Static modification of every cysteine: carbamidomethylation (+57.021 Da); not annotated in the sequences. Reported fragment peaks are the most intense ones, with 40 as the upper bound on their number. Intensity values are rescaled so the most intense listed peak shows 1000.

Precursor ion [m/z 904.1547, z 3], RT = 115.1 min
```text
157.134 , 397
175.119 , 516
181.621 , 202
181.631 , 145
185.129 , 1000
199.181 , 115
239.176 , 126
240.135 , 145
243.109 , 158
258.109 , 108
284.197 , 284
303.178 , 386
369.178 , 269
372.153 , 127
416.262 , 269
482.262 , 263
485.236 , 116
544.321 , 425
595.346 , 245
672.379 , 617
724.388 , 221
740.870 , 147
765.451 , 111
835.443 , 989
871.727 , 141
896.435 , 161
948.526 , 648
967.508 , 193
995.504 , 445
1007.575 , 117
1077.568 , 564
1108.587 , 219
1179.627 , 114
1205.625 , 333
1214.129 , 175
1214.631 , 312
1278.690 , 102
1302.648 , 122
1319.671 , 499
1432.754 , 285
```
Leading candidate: ALVPAAELLES(+27.99)GVINQELYQQLQR 85%
Modified residues: formylation on S11
Chemical formula: C120H196N32O39
Precursor mass error: +3.1 ppm
Intensity explained: 82%
Backbone bonds with an ion: 16 of 23
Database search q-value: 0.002
Precursor neutral mass: 2709.442 Da
Residues whose order the peaks leave open: A1-L2, P4-L8, L9-E10, S11-G12
Peak annotations: 185.13: b2, 835.44: y6, 948.53: y7, 672.38: y5, 1077.57: y8, 175.12: y1, 1319.67: y10, 544.32: y4, 157.13: a2, 303.18: y2, 1205.63: y9, 1214.63: y21^2+ isotope, 1432.75: y11, 284.20: b3, 369.18: int(PAAE), 416.26: y3, 482.26: int(PAAEL), 595.35: int(PAAELL), 1214.13: y21^2+, 243.11: int(NQ), 240.14: int(PAA), 372.15: int(NQE), 1302.65: y10-NH3, 1007.58: b10, 485.24: int(INQE), 1179.63: b12, 765.45: b8, 258.11: int(QE), 1278.69: b13

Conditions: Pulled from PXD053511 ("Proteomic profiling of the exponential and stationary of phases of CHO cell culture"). The sample was obtained from Cricetulus griseus. The sample: strain: CHO-K1GS (non-antibody producing); material: cell pellet; medium: CD FortiCHO with 4 mM L-glutamine; treatment: cycloheximide before harvest; dose: 100 µg/ml for 5 min; time: 96 h (exponential phase). Proteolysis was carried out with trypsin. Fragmentation was carried out by HCD, with Orbitrap Eclipse as the instrument.